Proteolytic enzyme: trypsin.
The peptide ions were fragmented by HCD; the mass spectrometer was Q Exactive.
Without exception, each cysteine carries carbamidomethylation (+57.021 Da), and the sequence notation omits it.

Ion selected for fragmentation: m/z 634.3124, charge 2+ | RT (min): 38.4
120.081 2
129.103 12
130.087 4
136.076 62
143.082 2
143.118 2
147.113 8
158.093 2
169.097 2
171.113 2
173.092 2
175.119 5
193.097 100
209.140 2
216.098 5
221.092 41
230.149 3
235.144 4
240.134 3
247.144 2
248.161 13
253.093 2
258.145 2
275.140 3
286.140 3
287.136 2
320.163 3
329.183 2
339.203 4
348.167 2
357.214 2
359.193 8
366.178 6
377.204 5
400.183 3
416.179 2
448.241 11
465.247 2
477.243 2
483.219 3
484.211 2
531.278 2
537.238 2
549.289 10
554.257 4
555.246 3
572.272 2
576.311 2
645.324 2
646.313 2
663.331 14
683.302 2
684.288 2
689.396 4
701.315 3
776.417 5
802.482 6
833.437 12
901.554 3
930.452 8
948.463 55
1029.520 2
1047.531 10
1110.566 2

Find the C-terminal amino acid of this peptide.
Lysine, symbol K.

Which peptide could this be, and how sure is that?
{"GYVDGLNTAETK": "very high, 99%"}

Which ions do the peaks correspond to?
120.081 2 none
129.103 12 y1-H2O
130.087 4 y1-NH3
136.076 62 imm Y
143.082 2 none
143.118 2 int GL-CO
147.113 8 y1
158.093 2 none
169.097 2 none
171.113 2 int GL
173.092 2 int TA
175.119 5 none
193.097 100 a2
209.140 2 none
216.098 5 int NT
221.092 41 b2
230.149 3 y2-H2O
235.144 4 none
240.134 3 none
247.144 2 none
248.161 13 y2
253.093 2 none
258.145 2 none
275.140 3 none
286.140 3 int DGL
287.136 2 int NTA
320.163 3 b3
329.183 2 int LNT
339.203 4 none
348.167 2 none
357.214 2 none
359.193 8 y3-H2O
366.178 6 none
377.204 5 y3
400.183 3 int DGLN
416.179 2 int NTAE
448.241 11 y4
465.247 2 none
477.243 2 none
483.219 3 none
484.211 2 none
531.278 2 y5-H2O
537.238 2 none
549.289 10 y5
554.257 4 none
555.246 3 none
572.272 2 none
576.311 2 none
645.324 2 y6-H2O
646.313 2 none
663.331 14 y6
683.302 2 none
684.288 2 none
689.396 4 none
701.315 3 none
776.417 5 y7
802.482 6 none
833.437 12 y8
901.554 3 none
930.452 8 y9-H2O
948.463 55 y9
1029.520 2 y10-H2O
1047.531 10 y10
1110.566 2 none